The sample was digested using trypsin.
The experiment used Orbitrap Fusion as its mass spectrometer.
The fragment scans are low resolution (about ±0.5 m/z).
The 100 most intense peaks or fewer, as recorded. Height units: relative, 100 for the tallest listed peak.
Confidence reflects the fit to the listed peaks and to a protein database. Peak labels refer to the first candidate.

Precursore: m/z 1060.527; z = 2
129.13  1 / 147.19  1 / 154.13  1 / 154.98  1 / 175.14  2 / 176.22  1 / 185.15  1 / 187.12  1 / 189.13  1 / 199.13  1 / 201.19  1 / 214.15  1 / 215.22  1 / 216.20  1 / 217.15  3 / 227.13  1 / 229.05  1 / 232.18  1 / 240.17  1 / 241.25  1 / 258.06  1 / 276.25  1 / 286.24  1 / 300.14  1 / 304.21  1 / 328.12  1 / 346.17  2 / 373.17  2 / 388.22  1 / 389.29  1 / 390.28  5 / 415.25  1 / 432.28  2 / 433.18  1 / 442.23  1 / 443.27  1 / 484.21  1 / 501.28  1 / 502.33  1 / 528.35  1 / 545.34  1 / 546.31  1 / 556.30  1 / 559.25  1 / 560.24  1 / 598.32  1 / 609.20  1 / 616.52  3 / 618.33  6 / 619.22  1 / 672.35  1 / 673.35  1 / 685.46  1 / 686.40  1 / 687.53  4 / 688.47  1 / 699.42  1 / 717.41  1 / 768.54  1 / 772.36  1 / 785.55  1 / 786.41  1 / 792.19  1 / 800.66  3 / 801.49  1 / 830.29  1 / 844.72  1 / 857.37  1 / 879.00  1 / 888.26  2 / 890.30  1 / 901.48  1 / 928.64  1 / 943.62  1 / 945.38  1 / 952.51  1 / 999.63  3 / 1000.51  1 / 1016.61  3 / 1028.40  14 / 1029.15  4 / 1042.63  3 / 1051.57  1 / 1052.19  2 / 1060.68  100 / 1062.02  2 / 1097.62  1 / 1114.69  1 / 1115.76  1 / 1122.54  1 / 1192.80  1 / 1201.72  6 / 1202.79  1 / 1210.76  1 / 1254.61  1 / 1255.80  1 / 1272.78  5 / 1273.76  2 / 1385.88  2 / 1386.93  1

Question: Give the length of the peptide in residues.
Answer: 21 residues long.

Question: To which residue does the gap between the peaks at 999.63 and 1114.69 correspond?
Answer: A residue mass of 115.03, that of aspartate (D), matches the observed gap of 115.06.

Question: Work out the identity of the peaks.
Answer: 147.19: y(1) | 276.25: y(2) | 432.28: y(3) | 545.34: y(4) | 616.52: y(5) | 687.53: y(6) | 800.66: y(7) | 928.64: y(8) | 999.63: y(9) | 1114.69: y(10) | 1201.72: y(11) | 1272.78: y(12) | 1385.88: y(13) | 888.26: y(18)²⁺ | 217.15: b(2) | 346.17: b(3) | 433.18: b(4) | 129.13: y(1)-H2O | 528.35: y(4)-NH3 | 1097.62: y(10)-NH3 | 1255.80: y(12)-NH3 | 199.13: b(2)-H2O | 328.12: b(3)-H2O | 559.25: b(6)-H2O | 717.41: b(8)-H2O | 901.48: b(10)-H2O | 189.13: a(2) | 1051.57: prec-H2O²⁺ | 688.47: y(6)+i | 801.49: y(7)+i | 1000.51: y(9)+i | 1115.76: y(10)+i | 1202.79: y(11)+i | 1273.76: y(12)+i | 1386.93: y(13)+i

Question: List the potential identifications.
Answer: SEESSGGTLASDAQLAALREK (0.99)

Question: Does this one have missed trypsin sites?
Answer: No cut occurred after R19, so the count is 1.

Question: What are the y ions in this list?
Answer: y1, y2, y3, y4, y5, y6, y7, y8, y9, y10, y11, y12, y13 and y18.